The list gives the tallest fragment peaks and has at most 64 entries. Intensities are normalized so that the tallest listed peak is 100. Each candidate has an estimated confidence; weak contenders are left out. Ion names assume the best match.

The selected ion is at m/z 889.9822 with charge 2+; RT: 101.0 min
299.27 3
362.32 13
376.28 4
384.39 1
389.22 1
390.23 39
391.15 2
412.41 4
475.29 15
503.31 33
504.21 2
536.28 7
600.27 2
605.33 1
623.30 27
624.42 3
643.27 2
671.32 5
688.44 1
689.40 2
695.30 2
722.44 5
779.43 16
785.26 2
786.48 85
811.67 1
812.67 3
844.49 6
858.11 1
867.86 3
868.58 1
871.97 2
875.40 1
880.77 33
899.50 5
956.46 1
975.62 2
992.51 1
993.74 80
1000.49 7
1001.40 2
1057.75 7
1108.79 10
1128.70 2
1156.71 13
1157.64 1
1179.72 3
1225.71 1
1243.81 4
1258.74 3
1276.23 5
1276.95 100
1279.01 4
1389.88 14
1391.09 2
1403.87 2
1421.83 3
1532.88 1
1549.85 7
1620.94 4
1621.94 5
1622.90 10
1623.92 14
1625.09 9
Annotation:
376.28: y1
536.28: y2
623.30: y3
722.44: y4
779.43: y5
993.74: y7
1108.79: y8
1179.72: y9
1276.95: y10
1389.88: y11
695.30: y11^2
390.23: b1
503.31: b2
671.32: b4
786.48: b5
899.50: b6
1000.49: b7
1057.75: b8
1156.71: b9
1243.81: b10
1403.87: b11
975.62: y7-H2O
1258.74: y10-H2O
1225.71: b10-H2O
362.32: a1
475.29: a2
391.15: b1 isotope
504.21: b2 isotope
624.42: y3 isotope
1001.40: b7 isotope
1157.64: b9 isotope
Match: (+229.16)-C(+57.02)LPADITGVSC(+57.02)K(+229.16), probability 99%
Modified residues: a TMT 6/10/11-plex tag on the N-terminus, carbamidomethylation on C1, carbamidomethylation on C11 and a TMT 6/10/11-plex tag on K12
Chemical formula: C70[13C]8H133N17[15N]2O23S2
Precursor mass error: +1.5 ppm
Cleavages seen: 11 of 11
Source protein: ornithine carbamoyltransferase (PAPYR_676, M4QW99)
Taxon: Paratrimastix pyriformis
Measured neutral mass: 1777.950 Da
Peptide ends: one end was not made by the enzyme

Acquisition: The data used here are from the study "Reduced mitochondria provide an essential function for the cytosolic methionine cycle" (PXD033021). Taxonomy: Paratrimastix pyriformis. The peptides come from proteins digested with trypsin. MS2 spectra: CID, acquired on Orbitrap Fusion. The fragment scans are low resolution (about ±0.5 m/z).